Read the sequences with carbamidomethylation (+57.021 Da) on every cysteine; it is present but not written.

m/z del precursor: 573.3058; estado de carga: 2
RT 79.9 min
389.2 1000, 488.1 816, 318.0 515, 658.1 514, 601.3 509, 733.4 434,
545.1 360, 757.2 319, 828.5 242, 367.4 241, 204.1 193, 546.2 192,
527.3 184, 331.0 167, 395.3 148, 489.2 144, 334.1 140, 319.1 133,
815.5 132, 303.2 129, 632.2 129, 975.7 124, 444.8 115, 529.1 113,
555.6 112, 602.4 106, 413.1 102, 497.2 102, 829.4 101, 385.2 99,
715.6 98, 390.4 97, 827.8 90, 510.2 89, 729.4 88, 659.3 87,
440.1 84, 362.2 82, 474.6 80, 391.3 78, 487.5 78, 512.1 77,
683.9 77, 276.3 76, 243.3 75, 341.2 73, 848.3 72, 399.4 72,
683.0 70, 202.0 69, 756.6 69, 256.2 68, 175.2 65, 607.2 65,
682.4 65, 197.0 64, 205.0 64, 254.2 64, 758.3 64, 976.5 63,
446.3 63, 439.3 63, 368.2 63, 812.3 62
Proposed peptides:
1. GICDVLVANGK | 99%
Elemental formula: C48H84N14O16S
Precursor error: +5.2 ppm
Explained intensity: 51%
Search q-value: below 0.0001
Source protein: Isoaspartyl dipeptidase (iadA, P39377)
Protein positions: 24-34
Observed mass: 1144.597 Da
Peak assignments: y2 204.1, y3 318.0, y4 389.2, y5 488.1, y6 601.3, y8 815.5, b3 331.0, b5 545.1, b6 658.1, b7 757.2, y7-H2O 682.4, a3 303.2, y4 M+1 390.4, y5 M+1 489.2, y6 M+1 602.4, b6 M+1 659.3, b7 M+1 758.3

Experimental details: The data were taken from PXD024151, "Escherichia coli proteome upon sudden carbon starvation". The sample was prepared from Escherichia coli. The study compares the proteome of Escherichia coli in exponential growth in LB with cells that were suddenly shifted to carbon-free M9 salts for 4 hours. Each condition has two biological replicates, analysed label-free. Digested with trypsin. Mass spectrometer: LTQ Orbitrap Elite. Fragmentation method: CID. Fragment tolerance: 0.5 m/z.